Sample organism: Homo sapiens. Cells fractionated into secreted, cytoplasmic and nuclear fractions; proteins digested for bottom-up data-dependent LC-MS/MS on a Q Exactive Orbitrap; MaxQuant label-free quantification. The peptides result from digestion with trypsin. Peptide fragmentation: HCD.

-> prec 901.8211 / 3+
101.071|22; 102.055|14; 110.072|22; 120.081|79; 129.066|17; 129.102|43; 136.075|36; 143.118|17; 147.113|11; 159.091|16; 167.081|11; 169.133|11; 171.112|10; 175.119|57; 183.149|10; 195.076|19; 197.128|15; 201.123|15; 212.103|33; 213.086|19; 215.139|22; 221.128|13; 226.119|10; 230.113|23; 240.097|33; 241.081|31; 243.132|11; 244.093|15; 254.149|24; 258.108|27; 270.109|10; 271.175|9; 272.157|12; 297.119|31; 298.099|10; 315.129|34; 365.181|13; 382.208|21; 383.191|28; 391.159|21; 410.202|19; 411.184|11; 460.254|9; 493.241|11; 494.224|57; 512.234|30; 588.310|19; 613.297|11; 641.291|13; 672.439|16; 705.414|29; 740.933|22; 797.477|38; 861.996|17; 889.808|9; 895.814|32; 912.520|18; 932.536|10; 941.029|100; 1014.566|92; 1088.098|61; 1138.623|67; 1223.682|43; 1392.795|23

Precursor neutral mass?
The expression (m/z − 1.00728) × 3 evaluates to 2702.441 Da.

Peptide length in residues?
24 residues long.

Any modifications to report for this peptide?
Negative.

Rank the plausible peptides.
QEGLTFFGTELAPVRQQELASLLR
Confidence: secure, 99%

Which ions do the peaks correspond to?
y17 2+ 941.029; y18 2+ 1014.566; imm. F 120.081; y20 2+ 1138.623; y19 2+ 1088.098; y1 175.119; y22 2+ 1223.682; y14 2+ 797.477; b3 315.129; b2-H2O 240.097; parent-H2O 3+ 895.814; b3-H2O 297.119; b2-NH3 241.081; b5-NH3 512.234; y12 2+ 705.414; b2 258.108; a2 230.113; y12-NH3 1392.795; a1 101.071; internal LT 215.139; y13 2+ 740.933; b4-H2O 410.202; y16 2+ 912.520; internal GL-CO 143.118; y15 2+ 861.996; y6 672.439; internal PV 197.128; internal SL 201.123; imm. E 102.055; b4-NH3 411.184; internal EL 243.132; internal PV-CO 169.133; internal GL 171.112; b3-NH3 298.099; y2-NH3 271.175

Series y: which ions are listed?
y1, y6, y12, y13, y14, y15, y16, y17, y18, y19, y20 and y22.

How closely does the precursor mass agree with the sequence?
Expected m/z 901.8203; deviation +0.9 ppm.